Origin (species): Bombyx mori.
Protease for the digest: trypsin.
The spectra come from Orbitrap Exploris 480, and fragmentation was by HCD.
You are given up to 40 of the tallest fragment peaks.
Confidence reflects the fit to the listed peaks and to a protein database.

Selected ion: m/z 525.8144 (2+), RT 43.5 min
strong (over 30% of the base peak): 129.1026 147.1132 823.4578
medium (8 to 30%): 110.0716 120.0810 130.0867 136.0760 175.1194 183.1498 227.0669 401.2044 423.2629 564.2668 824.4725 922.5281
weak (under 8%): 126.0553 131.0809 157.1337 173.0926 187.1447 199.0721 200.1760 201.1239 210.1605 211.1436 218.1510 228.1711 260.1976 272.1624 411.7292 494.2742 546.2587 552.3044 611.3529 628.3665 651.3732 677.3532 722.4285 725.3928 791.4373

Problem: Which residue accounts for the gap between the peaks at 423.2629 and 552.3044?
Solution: The difference is 129.0415, which corresponds to glutamate (E), residue mass 129.0426.

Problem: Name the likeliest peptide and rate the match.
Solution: KVTAVEYIK
Certainty: 0.99

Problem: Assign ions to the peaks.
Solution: 129.10 y1-H2O, 823.46 y7, 147.11 y1, 130.09 y1-NH3, 136.08 immonium Y, 922.53 y8, 401.20 int TAVE, 423.26 y3, 552.30 y4, 260.20 y2, 272.16 int VTA, 228.17 b2, 791.44 b7, 651.37 y5, 628.37 b6, 210.16 b2-H2O, 211.14 b2-NH3, 200.18 a2

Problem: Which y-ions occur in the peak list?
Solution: y1, y2, y3, y4, y5, y7 and y8.

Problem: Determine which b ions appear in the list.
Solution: b2, b6 and b7.

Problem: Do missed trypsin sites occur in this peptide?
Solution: Missed after K1; count 1.